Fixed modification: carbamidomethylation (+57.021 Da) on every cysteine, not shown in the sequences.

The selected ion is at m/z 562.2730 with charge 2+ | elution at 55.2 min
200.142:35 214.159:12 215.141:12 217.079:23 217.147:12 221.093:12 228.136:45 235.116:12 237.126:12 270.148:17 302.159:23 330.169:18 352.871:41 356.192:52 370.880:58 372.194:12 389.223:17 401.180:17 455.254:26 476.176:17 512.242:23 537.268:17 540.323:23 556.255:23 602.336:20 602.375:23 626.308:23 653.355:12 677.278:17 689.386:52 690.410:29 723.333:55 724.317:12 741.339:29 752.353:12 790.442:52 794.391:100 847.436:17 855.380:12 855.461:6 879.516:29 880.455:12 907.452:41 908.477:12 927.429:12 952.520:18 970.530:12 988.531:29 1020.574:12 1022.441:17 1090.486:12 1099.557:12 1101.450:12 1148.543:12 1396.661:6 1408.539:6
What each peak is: b2 (217.079) | b3 (330.169) | y4 (537.268) | y5 (723.333) | y6 (794.391) | y7 (907.452)
What it could be:
1. TDIAWNFEK - fairly confident
Measured neutral mass: 1122.531 Da

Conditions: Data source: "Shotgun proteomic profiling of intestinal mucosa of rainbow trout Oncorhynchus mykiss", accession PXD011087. Origin (species): Oncorhynchus mykiss. The sample: material: posterior intestinal mucosa; treatment: mock exposure (sterile tryptic soya broth); time: 3 days post exposure; extract: FASP tryptic digest. Digest: trypsin. Spectra were acquired on TripleTOF 5600.